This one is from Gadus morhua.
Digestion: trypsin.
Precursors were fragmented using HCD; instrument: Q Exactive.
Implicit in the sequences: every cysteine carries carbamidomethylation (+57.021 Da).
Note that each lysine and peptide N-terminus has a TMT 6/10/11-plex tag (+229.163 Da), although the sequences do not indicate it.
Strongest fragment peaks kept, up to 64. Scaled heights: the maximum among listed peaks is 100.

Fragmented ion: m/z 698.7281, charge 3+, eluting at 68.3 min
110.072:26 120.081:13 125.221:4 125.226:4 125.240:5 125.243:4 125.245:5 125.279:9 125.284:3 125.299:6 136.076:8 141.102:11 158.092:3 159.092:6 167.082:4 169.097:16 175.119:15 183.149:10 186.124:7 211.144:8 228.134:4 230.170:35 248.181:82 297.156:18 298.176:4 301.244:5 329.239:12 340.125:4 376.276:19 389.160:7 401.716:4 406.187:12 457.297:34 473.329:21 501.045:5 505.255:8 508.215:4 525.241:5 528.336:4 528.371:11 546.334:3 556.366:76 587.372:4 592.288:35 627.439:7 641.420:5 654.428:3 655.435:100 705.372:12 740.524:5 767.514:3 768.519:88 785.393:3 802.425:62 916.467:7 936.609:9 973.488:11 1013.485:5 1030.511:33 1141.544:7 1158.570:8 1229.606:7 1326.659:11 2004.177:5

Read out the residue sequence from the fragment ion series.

Precursor m/z = 698.7281, charge = 3+, neutral mass = 2093.162 Da.

y ladder as read from the C-terminus, with water plus a proton (19.018) as the base:
y1 175.119: +156.101 = R
y3 406.187: +231.068 = a gap that could be A + C(+57.02)
y4 505.255: +99.068 = V
y5 592.288: +87.033 = S
y6 705.372: +113.084 = L/I
y7 802.425: +97.053 = P
y8 916.467: +114.042 = N
y9 973.488: +57.021 = G
y10 1030.511: +57.023 = G
y11 1158.570: +128.059 = Q
y12 1229.606: +71.036 = A
y13 1326.659: +97.053 = P
Subtract the last y ion from the whole peptide (MH+): 767.51 = a gap of unknown composition

b-ion series, N-terminus onward, starting at 1.007 (a proton):
b1 329.239: +328.232 = V with the terminal +229.16
b2 457.297: +128.058 = Q
b3 556.366: +99.069 = V
b4 655.435: +99.069 = V
b5 768.519: +113.084 = L/I
b7 936.609: +168.090 = a gap that could be A + P

Combined: VQVVLPAQGGNPLSV[231.068 Da]R. These steps give only the mass of each gap. Any L could be I.

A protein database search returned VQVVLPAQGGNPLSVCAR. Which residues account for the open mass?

The gap of 231.068 is C[Carbamidomethyl]A, calculated 231.068.
Whole peptide: calculated 2093.162 Da, measured 2093.162.

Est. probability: 99%
Peak annotations:
m/z 175.12: y1 +R
m/z 406.19: y3 +CA
m/z 505.26: y4 +V
m/z 592.29: y5 +S
m/z 705.37: y6 +L
m/z 802.43: y7 +P
m/z 401.72: y7 2+
m/z 916.47: y8 +N
m/z 973.49: y9 +G
m/z 1030.51: y10 +G
m/z 1158.57: y11 +Q
m/z 1229.61: y12 +A
m/z 1326.66: y13 +P
m/z 329.24: b1 +V
m/z 457.30: b2 +Q
m/z 556.37: b3 +V
m/z 655.44: b4 +V
m/z 768.52: b5 +L
m/z 936.61: b7 +PA
m/z 158.09: y1-NH3
m/z 389.16: y3-NH3
m/z 785.39: y7-NH3
m/z 1013.49: y10-NH3
m/z 1141.54: y11-NH3
m/z 301.24: a1
m/z 528.37: a3
m/z 627.44: a4
m/z 740.52: a5
m/z 141.10: PA-CO internal
m/z 169.10: PA internal
m/z 183.15: LP-CO internal
m/z 211.14: LP internal
m/z 228.13: QV internal
m/z 297.16: PAQ internal
m/z 298.18: PLS internal
m/z 525.24: PAQGGN internal
m/z 230.17: intact tag